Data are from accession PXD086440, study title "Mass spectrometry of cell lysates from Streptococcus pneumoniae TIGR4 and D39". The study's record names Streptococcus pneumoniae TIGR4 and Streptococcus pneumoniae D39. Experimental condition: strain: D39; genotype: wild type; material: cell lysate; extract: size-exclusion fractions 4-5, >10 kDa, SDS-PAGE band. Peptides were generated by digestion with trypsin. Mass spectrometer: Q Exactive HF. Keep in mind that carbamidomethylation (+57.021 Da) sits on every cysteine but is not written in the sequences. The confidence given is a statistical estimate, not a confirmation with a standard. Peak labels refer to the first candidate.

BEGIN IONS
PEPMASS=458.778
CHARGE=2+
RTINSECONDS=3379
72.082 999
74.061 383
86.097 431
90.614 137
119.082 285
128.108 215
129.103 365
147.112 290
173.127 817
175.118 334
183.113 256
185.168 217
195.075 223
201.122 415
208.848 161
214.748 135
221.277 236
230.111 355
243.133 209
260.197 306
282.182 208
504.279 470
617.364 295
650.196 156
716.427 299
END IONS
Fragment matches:
V immonium 72.082
T immonium 74.061
L/I immonium 86.097
a2 173.127
y1 175.118
b2-H2O 183.113
b2 201.122
internal IE 243.133
b3-H2O 282.182
y4 504.279
y5 617.364
y6 716.427
Top hit: VTVLSIER
Probability: 0.98
Matched intensity: 62%
Cleavages seen: 4 of 7
Source protein: Transcriptional regulator, GntR family protein (SPD_0064, A0A0H2ZMA3)
Species: Streptococcus pneumoniae
Stretches of unproven order: V1-T2, S5-E7